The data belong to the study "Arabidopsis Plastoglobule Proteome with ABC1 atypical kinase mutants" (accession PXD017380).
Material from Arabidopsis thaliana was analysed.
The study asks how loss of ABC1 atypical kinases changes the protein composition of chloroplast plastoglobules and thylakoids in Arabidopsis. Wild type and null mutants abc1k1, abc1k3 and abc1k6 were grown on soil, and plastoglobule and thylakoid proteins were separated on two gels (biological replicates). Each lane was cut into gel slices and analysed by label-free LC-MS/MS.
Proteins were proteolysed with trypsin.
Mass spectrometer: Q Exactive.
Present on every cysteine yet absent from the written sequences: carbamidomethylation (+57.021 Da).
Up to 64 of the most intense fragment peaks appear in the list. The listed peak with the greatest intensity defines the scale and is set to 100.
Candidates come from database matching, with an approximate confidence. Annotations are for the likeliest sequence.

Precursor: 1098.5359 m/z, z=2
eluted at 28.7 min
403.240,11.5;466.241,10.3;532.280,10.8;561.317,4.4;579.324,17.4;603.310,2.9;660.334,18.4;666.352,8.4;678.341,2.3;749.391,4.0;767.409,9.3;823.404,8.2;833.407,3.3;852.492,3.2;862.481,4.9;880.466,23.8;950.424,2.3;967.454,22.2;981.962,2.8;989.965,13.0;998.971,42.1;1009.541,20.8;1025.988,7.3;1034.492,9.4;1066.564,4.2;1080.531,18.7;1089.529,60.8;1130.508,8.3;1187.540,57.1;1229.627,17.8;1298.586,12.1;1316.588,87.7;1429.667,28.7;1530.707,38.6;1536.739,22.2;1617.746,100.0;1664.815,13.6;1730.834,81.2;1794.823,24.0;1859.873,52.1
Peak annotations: y5 at 532.28 | y6 at 603.31 | y7 at 660.33 | y8 at 823.40 | y10 at 967.45 | y11 at 1130.51 | y12 at 1187.54 | y13 at 1316.59 | y14 at 1429.67 | y15 at 1530.71 | y16 at 1617.75 | y17 at 1730.83 | y18 at 1859.87 | y19++ at 998.97 | y20++ at 1034.49 | b4 at 466.24 | b5 at 579.32 | b6 at 666.35 | b7 at 767.41 | b9 at 1009.54 | b10 at 1066.56 | b11 at 1229.63 | b14 at 1536.74 | b16 at 1664.82 | b19++ at 989.97 | y10-NH3 at 950.42 | y13-H2O at 1298.59 | y20-NH3++ at 1025.99 | b5-H2O at 561.32 | b7-H2O at 749.39 | b8-H2O at 862.48 | b13-H2O++ at 678.34 | precursor-H2O++ at 1089.53
Proposed peptide: KAHELSTIEGYSGYGAEQGAK (prob. 99%)
Chemical formula: C95H146N26O34; Intensity explained: 90%; Bond coverage: 16 of 20; Taxon: Arabidopsis thaliana; Order not shown by the fragments: S12-G13, E17-G19, A20-K21